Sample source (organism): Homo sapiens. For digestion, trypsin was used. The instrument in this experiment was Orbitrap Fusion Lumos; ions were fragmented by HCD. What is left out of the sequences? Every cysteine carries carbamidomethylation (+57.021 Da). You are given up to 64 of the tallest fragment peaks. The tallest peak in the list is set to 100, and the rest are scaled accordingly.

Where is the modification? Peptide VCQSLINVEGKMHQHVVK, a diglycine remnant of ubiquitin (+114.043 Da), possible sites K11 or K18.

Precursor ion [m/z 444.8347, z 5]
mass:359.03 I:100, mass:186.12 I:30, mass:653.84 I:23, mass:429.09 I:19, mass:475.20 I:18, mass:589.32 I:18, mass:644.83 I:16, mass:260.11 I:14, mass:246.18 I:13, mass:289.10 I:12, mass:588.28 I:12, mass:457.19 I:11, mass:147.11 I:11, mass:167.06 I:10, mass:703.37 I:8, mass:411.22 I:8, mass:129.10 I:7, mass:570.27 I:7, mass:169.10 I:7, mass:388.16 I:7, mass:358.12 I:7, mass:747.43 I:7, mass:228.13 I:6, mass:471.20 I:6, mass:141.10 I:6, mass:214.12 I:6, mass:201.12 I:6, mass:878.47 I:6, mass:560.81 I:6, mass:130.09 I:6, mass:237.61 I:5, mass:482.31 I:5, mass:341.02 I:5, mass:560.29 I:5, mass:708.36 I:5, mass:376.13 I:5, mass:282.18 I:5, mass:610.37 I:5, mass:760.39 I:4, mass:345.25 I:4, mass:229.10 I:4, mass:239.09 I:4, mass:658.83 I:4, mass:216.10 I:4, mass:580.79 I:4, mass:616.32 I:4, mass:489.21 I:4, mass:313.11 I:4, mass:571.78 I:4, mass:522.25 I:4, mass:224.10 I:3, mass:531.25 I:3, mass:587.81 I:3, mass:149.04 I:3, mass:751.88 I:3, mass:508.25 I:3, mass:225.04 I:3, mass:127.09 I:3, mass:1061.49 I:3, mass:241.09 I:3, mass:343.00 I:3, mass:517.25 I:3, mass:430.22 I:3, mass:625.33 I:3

The ion evidence from y1 at 147.11, y2 at 246.18 and y6 at 747.43 matches a modified K11 and not a modification on K18. The modification lies on K11, hence VCQSLINVEGK(+114.04)MHQHVVK.

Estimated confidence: secure, 99%
Fragment ions:
y1: 147.11
y2: 246.18
y3: 345.25
y4: 482.31
y5: 610.37
y6: 747.43
y7: 878.47
y8++: 560.81
y9++: 589.32
y10++: 653.84
y11++: 703.37
y12++: 760.39
b2: 260.11
b3: 388.16
b4: 475.20
b5: 588.28
y1-H2O: 129.10
y1-NH3: 130.09
y10-H2O++: 644.83
y12-NH3++: 751.88
b4-H2O: 457.19
b5-H2O: 570.27
a5: 560.29
internal CQS-H2O: 358.12
internal CQS: 376.13
internal CQSL: 489.21